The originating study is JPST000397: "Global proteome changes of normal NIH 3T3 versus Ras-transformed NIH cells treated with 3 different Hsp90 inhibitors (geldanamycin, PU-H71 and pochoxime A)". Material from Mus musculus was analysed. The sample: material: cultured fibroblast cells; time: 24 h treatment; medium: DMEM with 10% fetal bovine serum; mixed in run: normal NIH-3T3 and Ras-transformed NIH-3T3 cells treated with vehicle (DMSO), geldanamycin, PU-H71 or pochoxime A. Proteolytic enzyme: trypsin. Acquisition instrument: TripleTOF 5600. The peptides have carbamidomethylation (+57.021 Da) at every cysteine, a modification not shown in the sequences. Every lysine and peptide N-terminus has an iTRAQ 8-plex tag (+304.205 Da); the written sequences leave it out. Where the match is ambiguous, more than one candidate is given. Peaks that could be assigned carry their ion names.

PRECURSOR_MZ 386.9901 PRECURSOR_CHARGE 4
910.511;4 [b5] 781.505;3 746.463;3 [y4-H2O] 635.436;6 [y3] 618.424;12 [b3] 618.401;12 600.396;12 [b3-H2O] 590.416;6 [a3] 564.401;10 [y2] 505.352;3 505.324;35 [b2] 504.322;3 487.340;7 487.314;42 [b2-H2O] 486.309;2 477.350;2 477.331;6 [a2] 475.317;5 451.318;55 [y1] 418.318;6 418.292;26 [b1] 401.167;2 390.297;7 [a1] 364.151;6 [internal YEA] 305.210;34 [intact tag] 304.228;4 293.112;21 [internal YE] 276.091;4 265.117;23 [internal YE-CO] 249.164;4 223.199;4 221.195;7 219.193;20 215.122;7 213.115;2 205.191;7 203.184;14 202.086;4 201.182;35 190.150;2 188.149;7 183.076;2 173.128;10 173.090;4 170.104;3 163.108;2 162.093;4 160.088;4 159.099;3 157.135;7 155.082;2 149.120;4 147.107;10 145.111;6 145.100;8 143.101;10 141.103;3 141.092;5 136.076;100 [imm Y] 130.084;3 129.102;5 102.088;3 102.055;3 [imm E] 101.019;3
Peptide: LSIYEALK, probability 0.99
Monoisotopic mass: 1543.9435 Da
Bonds covered: 6 of 7
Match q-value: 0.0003
Protein match: Plectin (Plec, Q9QXS1)
Protein positions: 3182-3189
Organism: Mus musculus
Order not fixed by the main ion series: Y4-E5